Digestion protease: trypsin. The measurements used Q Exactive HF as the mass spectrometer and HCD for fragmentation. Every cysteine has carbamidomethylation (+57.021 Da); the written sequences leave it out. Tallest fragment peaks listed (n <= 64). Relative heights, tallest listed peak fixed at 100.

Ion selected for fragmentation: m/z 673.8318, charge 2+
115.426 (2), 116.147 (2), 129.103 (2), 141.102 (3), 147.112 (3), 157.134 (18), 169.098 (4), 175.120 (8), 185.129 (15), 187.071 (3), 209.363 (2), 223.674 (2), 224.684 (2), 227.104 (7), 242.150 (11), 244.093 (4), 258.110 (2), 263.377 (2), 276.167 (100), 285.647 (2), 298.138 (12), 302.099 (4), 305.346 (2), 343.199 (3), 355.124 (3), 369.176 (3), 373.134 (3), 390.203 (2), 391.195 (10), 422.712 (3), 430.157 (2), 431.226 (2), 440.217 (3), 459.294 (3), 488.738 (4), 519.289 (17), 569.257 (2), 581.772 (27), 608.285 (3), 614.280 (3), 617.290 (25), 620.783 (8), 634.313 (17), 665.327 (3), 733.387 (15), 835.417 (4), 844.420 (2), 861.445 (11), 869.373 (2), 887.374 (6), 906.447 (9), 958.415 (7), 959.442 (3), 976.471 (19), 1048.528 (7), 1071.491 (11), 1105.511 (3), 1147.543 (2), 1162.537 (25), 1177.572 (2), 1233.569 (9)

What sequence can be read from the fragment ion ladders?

The precursor ion at m/z 673.8318 carries charge 2+, so its neutral mass is 1345.649 Da.

y ions read from the C-terminal end; the starting point is water plus a proton (19.018):
y1 175.120: +156.102 = R
y2 276.167: +101.047 = T
y3 391.195: +115.028 = D
y4 519.289: +128.094 = K
y5 634.313: +115.024 = D
y6 733.387: +99.074 = V
y7 861.445: +128.058 = Q
y8 976.471: +115.026 = D
y9 1105.511: +129.040 = E
y10 1162.537: +57.026 = G
y11 1233.569: +71.032 = A
How far from the last y ion to MH+? 113.09 = L/I

From the N-terminus, the b series, with one proton (1.007) as its origin:
b2 185.129: +184.122 = a gap that fits A + L/I (order open)
b3 242.150: +57.021 = G
b(n) 614.280: +372.130 = residues not identified by this step
b(n) 1071.491: +457.211 = residues not identified by this step
Last b ion to whole peptide (MH+, less water): 257.15 = a gap that fits E + K, or R + T (order open)

The matched peptide reads IAGEDQVDKDTR and has a calculated mass of 1345.647 Da. The masses do not tell L from I, so that choice is not read from the ladders.

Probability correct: 99%
Annotation:
175.120 y1
276.167 y2
391.195 y3
519.289 y4
634.313 y5
733.387 y6
861.445 y7
431.226 y7^2+
976.471 y8
488.738 y8^2+
1105.511 y9
1162.537 y10
581.772 y10^2+
1233.569 y11
617.290 y11^2+
185.129 b2
242.150 b3
614.280 b6
1071.491 b10
844.420 y7-17
422.712 y7-17^2+
959.442 y8-17
608.285 y11-18^2+
157.134 a2
187.071 GE internal
244.093 DQ internal
258.110 AGE internal
302.099 GED internal
343.199 VDK internal
355.124 EDQ-18 internal
373.134 EDQ internal
430.157 GEDQ internal